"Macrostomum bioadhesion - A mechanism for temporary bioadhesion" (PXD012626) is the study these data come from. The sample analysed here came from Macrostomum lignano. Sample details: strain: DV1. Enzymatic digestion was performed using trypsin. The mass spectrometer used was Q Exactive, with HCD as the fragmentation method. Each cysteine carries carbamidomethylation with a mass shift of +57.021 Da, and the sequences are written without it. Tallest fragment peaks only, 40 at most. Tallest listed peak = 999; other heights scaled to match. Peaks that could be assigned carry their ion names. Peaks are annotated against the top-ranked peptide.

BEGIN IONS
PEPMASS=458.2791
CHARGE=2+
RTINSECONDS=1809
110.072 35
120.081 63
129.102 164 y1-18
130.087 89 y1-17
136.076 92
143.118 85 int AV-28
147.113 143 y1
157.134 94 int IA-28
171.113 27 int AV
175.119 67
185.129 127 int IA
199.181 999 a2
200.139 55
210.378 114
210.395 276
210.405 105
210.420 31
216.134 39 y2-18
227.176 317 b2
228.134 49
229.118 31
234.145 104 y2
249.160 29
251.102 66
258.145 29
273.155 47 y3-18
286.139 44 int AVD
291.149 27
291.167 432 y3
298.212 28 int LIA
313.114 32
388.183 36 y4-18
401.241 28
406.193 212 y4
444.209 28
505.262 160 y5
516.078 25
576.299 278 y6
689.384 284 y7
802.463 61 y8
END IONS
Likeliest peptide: ILIAVDGSK - 99%
Modifications: none
Backbone bonds with an ion: 8 of 8
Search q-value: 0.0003
Protein: Uncharacterized protein (BOX15_Mlig026982g1, A0A267FSM9)
Organism: Macrostomum lignano
Order not fixed by the main ion series: none